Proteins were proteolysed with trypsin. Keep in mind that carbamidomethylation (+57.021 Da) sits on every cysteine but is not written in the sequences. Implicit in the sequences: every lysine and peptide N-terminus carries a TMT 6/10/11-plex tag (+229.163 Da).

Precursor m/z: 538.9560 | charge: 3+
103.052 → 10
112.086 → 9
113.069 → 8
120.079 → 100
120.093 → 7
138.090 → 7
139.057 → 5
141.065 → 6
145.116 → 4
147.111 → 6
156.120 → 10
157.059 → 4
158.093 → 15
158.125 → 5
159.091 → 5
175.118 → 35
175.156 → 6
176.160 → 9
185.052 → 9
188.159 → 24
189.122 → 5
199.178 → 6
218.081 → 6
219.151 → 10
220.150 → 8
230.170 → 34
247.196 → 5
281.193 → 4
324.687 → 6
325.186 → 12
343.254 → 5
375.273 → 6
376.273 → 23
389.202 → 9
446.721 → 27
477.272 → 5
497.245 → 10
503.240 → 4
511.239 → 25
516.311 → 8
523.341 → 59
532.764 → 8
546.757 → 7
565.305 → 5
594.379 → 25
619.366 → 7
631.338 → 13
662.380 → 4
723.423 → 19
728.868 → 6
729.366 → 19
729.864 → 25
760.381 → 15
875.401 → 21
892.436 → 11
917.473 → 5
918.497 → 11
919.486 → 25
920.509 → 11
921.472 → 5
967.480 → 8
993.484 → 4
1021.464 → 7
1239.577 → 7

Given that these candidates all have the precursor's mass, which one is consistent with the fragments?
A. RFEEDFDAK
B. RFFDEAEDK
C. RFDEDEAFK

The answer is C, RFDEDEAFK. b and y ions matched in the spectrum: 3 for A, 2 for B and 13 for C.

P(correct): 99%
Annotated peaks: y1+ = 376.273, y2+ = 523.341, y3+ = 594.379, y4+ = 723.423, y6+ = 967.480, b3++ = 324.687, b4++ = 389.202, b5+ = 892.436, b5++ = 446.721, b6+ = 1021.464, b6++ = 511.239, b7++ = 546.757, b8+ = 1239.577, y7-H2O++ = 532.764, b2-NH3+ = 516.311, b3-NH3+ = 631.338, b4-NH3+ = 760.381, b5-NH3+ = 875.401, a6+ = 993.484, imm(R-NH3) = 112.086, imm(F) = 120.079, cleaved tag = 230.170